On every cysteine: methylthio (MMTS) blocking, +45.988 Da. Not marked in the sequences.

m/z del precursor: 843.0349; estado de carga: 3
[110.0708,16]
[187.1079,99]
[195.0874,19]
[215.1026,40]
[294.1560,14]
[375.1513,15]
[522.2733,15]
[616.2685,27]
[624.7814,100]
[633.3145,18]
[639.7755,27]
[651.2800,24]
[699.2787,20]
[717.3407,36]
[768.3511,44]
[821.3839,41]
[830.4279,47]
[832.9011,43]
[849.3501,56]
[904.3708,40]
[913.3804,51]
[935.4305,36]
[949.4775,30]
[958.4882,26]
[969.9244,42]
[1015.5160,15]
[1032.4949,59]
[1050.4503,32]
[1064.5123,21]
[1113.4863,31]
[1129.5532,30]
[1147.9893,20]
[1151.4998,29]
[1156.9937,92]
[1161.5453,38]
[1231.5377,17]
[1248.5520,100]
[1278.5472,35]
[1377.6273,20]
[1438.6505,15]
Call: DVSGTEIQGNCPTDN[Deamidated]GMDETIRK, 0.90
Mods: deamidation on N15
Formula: C99H163N29O42S3
Precursor error: +6.2 ppm
Intensity explained: 38%
Identified fragments:
a2: 187.11
b2: 215.10
int(SGTE): 375.15
y15^2: 849.35
y16-H2O^2: 904.37
y16^2: 913.38
y8: 949.48
y17^2: 969.92
y9: 1064.51
y20^2: 1113.49
y21-H2O^2: 1147.99
y21^2: 1156.99
y12: 1377.63

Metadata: The sample was prepared from Heligmosomoides polygyrus bakeri. Recorded for this sample: material: excretory-secretory products; time: L4 stage (6 days post infection). The digesting enzyme was trypsin. MS/MS acquired on LTQ Orbitrap Elite.